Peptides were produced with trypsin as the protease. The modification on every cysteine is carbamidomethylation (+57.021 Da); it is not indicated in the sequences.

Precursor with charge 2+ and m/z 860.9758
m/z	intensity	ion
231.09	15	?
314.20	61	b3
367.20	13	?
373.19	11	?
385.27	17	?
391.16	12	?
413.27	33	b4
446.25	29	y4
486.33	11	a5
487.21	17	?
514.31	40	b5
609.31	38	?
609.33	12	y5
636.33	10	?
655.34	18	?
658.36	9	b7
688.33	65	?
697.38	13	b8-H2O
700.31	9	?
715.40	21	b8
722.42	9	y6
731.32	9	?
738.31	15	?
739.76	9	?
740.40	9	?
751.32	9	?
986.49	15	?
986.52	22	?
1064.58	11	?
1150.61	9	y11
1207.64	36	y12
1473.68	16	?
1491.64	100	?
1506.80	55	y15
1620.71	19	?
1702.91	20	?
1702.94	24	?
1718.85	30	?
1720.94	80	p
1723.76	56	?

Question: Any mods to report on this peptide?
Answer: None to report.

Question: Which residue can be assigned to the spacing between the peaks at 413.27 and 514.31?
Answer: The step is 101.04; threonine (T) has residue mass 101.05 and matches it.

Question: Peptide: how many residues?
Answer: Residues: 17.

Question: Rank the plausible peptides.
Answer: TIVVTGSGNVAIYAVEK
P(correct): 0.99

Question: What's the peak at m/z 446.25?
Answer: m/z 446.25 is identified as y4, representing the last 4 residues (AVEK), charge 1+.

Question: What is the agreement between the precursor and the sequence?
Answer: The theoretical m/z is 860.9776, which gives an error of -2.1 ppm.

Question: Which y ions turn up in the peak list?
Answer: y4, y5, y6, y11, y12 and y15.

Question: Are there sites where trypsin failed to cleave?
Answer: Zero.